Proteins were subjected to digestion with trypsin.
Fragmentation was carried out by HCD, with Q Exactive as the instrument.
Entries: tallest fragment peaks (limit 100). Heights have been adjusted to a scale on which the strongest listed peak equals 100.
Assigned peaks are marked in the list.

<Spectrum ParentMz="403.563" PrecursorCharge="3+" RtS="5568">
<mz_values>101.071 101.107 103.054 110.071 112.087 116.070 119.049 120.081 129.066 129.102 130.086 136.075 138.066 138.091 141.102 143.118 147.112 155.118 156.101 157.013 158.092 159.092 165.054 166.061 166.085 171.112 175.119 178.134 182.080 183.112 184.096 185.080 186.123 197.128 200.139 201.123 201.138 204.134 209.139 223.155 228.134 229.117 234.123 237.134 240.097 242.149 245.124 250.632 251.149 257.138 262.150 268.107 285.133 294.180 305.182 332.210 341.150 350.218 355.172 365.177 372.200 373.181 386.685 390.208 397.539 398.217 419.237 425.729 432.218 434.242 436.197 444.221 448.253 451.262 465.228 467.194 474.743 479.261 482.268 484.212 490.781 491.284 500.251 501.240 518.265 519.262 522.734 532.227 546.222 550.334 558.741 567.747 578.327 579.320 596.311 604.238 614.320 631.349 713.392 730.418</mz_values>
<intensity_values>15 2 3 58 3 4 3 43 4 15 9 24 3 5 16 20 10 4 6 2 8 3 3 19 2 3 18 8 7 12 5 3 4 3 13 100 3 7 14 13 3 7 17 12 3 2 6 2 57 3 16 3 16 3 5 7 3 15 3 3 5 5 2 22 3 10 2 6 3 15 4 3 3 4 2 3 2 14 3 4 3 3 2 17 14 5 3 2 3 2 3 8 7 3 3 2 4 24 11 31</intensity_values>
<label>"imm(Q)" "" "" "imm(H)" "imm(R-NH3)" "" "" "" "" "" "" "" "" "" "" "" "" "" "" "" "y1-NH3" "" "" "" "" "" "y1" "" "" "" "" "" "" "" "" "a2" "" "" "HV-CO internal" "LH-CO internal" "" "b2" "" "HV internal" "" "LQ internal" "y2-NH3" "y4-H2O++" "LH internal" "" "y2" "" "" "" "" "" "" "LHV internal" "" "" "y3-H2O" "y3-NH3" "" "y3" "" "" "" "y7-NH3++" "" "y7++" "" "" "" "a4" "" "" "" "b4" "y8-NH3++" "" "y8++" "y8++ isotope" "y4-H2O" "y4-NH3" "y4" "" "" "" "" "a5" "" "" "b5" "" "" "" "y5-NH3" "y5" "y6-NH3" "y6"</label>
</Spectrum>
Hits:
  DLLHVLQQSR: confident
Modifications: none
Formula: C52H89N17O16
Monoisotopic mass: 1207.6673 Da
Explained intensity: 57%
Cleavages seen: 8 of 9
Observed mass: 1207.667 Da